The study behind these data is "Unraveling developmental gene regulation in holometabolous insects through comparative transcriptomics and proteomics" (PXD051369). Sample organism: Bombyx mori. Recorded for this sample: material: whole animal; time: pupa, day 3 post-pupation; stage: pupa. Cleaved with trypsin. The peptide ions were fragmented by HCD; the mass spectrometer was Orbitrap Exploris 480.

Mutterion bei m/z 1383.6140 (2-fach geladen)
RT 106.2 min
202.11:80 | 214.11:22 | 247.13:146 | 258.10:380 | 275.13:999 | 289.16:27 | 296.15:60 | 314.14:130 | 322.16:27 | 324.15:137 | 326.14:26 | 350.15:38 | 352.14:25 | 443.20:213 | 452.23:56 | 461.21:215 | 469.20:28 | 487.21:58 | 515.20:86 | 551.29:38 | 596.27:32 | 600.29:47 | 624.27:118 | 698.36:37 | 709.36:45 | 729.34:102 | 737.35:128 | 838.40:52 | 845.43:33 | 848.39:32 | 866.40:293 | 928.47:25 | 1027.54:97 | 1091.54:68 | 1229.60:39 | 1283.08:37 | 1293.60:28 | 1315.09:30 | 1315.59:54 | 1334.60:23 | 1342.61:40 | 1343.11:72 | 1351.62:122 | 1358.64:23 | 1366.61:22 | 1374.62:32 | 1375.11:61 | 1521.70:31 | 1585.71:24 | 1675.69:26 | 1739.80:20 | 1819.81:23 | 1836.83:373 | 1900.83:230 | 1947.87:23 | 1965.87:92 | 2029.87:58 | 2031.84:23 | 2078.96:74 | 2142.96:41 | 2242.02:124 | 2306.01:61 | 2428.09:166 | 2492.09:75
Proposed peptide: HHWYLEPSMYESDVM[Oxidation]FFVYNR
Probability correct: 0.99
Alternatives: -
Modifications: oxidation on M15; Formula: C129H172N30O35S2; Monoisotopic mass: 2765.2043 Da; Error: +3.3 ppm; Matched intensity: 81%; Measured neutral mass: 2765.213 Da; Order taken from the database: P7-M9, Y10-E11, S12-D13, V14-M15, N20-R21
Marked peaks:
202.11:80 "none" | 214.11:22 "none" | 247.13:146 "a2" | 258.10:380 "none" | 275.13:999 "b2" | 289.16:27 "y2" | 296.15:60 "int. HW-CO" | 314.14:130 "int. EPS" | 322.16:27 "int. WY-CO" | 324.15:137 "int. HW" | 326.14:26 "none" | 350.15:38 "int. WY" | 352.14:25 "none" | 443.20:213 "b3-H2O" | 452.23:56 "y3" | 461.21:215 "b3" | 469.20:28 "none" | 487.21:58 "int. HWY" | 515.20:86 "none" | 551.29:38 "y4" | 596.27:32 "a4" | 600.29:47 "int. HWYL" | 624.27:118 "b4" | 698.36:37 "y5" | 709.36:45 "a5" | 729.34:102 "none" | 737.35:128 "b5" | 838.40:52 "a6" | 845.43:33 "y6" | 848.39:32 "b6-H2O" | 866.40:293 "b6" | 928.47:25 "y7-CH4SO" | 1027.54:97 "y8-CH4SO" | 1091.54:68 "y8" | 1229.60:39 "y10-CH4SO" | 1283.08:37 "y20-CH4SO²⁺" | 1293.60:28 "y10" | 1315.09:30 "y20²⁺" | 1315.59:54 "y20²⁺+i" | 1334.60:23 "none" | 1342.61:40 "none" | 1343.11:72 "none" | 1351.62:122 "parent-CH4SO²⁺" | 1358.64:23 "y11-CH4SO" | 1366.61:22 "none" | 1374.62:32 "parent-H2O²⁺" | 1375.11:61 "parent-H2O²⁺+i" | 1521.70:31 "y12-CH4SO" | 1585.71:24 "y12" | 1675.69:26 "b13" | 1739.80:20 "none" | 1819.81:23 "none" | 1836.83:373 "y15-CH4SO" | 1900.83:230 "y15" | 1947.87:23 "none" | 1965.87:92 "y16-CH4SO" | 2029.87:58 "y16" | 2031.84:23 "none" | 2078.96:74 "y17-CH4SO" | 2142.96:41 "y17" | 2242.02:124 "y18-CH4SO" | 2306.01:61 "y18" | 2428.09:166 "none" | 2492.09:75 "y19"